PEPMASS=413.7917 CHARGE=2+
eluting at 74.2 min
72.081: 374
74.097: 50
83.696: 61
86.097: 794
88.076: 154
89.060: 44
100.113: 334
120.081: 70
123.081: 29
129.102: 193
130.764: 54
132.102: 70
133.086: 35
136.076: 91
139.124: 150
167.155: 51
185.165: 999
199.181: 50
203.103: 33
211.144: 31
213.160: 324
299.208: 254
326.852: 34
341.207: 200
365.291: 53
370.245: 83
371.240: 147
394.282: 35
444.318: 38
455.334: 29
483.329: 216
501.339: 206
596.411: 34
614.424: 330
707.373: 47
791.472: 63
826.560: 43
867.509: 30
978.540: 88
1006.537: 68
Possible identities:
* VIIGKIAL | toss-up
* LVLGLKAL | toss-up
Another sequence also explains some of the peaks.
Neutral mass: 825.569 Da
Peak labels for the leading candidate:
72.08  imm V
86.10  imm L/I
132.10  y_1
185.17  a_2
213.16  b_2
299.21  internal IGK
370.25  internal GKIA
444.32  y_4
501.34  y_5
614.42  y_6

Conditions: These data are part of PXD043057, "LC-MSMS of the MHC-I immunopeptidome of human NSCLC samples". Organism: Homo sapiens. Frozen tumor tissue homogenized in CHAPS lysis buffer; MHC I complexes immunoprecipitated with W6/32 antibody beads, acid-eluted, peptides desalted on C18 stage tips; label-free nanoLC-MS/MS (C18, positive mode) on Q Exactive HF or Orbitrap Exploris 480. Conditions of this sample: material: lung tumor tissue; clinical group: non-small cell lung carcinoma; extract: MHC class I immunoprecipitation (W6/32), eluted peptides. Enzyme: none (no digestion step).